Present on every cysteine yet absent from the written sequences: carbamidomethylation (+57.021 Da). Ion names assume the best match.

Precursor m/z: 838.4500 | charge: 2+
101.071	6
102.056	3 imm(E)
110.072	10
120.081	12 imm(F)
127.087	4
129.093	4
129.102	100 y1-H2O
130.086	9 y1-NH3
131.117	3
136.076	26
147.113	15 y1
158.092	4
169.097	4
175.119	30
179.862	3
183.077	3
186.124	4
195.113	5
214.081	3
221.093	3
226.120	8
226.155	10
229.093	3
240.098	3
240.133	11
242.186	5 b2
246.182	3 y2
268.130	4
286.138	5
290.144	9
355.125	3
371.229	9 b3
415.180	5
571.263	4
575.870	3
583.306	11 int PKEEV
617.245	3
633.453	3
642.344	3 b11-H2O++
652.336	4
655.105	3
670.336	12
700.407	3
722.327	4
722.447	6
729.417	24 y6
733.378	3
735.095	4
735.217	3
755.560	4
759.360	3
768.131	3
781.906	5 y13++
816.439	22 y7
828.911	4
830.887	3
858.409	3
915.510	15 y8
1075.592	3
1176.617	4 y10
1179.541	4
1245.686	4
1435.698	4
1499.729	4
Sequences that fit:
  IKEENFVSPKEEVK: 99%
Modifications: none | Monoisotopic mass: 1674.8829 Da | Precursor mass error: +1.5 ppm | Share of listed intensity explained: 47% | Protein: Insulin-like growth factor 2 mRNA-binding protein 3 (IGF2BP3, O00425) | Location: 474-487 | Protein's organism: Homo sapiens | Neutral mass: 1674.885 Da | Order taken from the database: N5-F6, P9-E12

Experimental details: In terms of species, the sample is from Homo sapiens. Recorded for this sample: strain: primary human umbilical vein endothelial cells (HUVEC); material: cells; extract: nuclear protein fraction; treatment: untreated control; method: Q Exactive, data-dependent label-free. The peptides result from digestion with trypsin. Fragmented by HCD.